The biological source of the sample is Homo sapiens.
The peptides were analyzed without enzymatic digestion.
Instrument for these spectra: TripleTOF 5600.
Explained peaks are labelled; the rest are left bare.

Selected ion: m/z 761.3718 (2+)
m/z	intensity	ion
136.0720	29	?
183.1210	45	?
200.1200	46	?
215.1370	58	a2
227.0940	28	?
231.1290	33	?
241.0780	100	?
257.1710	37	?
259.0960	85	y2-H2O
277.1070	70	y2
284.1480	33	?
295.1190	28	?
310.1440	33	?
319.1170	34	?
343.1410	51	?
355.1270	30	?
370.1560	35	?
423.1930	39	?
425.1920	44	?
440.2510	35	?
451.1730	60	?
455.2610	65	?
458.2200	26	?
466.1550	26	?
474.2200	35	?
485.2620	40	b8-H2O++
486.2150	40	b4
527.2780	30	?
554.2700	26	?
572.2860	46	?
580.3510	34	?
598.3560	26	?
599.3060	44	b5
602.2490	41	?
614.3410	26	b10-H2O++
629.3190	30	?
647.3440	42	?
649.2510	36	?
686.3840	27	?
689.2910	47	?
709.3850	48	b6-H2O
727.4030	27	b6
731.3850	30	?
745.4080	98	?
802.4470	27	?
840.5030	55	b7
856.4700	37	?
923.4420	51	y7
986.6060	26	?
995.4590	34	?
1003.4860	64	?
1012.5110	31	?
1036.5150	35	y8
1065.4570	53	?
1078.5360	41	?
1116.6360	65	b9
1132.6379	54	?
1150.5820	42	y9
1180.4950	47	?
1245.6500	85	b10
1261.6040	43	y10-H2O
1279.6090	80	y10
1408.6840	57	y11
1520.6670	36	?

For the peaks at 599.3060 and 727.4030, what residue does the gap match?
The match is lysine (K): gap 128.0970, residue mass 128.0950.

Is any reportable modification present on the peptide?
No, none.

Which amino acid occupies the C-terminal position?
Glutamate, symbol E.

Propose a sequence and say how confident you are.
IEENIKIFEEEE
Match confidence: very strong, 99%
Close rivals: none in contention

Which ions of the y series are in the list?
y2, y7, y8, y9, y10 and y11.